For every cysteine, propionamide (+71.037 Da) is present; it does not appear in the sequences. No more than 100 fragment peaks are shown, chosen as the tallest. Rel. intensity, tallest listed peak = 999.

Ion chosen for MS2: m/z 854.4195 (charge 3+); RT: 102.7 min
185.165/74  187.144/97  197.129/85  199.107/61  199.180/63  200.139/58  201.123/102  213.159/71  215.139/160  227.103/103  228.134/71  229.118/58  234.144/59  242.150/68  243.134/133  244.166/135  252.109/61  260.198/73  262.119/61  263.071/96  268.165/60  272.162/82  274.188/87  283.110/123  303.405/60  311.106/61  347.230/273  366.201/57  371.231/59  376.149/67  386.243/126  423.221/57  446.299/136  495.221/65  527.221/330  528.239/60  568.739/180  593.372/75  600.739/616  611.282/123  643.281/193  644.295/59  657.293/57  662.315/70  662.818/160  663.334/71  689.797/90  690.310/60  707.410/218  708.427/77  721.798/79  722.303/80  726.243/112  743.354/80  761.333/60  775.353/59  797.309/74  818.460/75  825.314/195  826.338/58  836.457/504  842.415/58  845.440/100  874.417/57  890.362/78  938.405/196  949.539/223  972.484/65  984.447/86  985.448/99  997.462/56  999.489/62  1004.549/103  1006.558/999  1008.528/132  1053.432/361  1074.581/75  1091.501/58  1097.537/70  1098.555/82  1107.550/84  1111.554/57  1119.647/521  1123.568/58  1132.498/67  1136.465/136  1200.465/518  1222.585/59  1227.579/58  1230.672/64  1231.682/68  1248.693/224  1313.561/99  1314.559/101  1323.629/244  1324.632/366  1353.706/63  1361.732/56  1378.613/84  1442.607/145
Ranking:
1) M[+15.9949]YDYHVLDM[+15.9949]IELGIENFVSLK (confidence 0.99)
Chemical formula: C116H177N25O36S2
Calculated mass: 2560.2229 Da
Precursor error: +5.4 ppm
Share of listed intensity explained: 57%
Backbone bonds with an ion: 16 of 20
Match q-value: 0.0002
Source protein: Ribosome production factor 2 homolog (RPF2, Q9H7B2)
Location: 108-128
Taxon: Homo sapiens
Residues whose order the peaks leave open: M1-Y2, D3-H5, L20-K21
Peak identities: 185.165 = internal VL-CO; 201.123 = internal SL; 213.159 = internal VL; 215.139 = y4-NH3++; 229.118 = internal LD; 243.134 = internal IE; 260.198 = y2; 262.119 = internal NF; 263.071 = internal DM[+15.9949]; 283.110 = a2; 311.106 = b2; 347.230 = y3; 446.299 = y4; 527.221 = b8++; 593.372 = y5; 600.739 = b9++; 657.293 = b10++; 707.410 = y6; 721.798 = b11++; 722.303 = b11++ 13C; 726.243 = b5; 825.314 = b6; 836.457 = y7; 874.417 = b7-CH4SO; 938.405 = b7; 949.539 = y8; 1006.558 = y9; 1053.432 = b8; 1119.647 = y10; 1200.465 = b9; 1230.672 = y11-H2O; 1231.682 = y11-H2O 13C; 1248.693 = y11; 1313.561 = b10; 1314.559 = b10 13C; 1442.607 = b11

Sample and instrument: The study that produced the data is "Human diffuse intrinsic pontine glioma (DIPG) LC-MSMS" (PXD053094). The sample is from Homo sapiens. Protease: trypsin. Fragmentation: HCD; instrument: Q Exactive HF.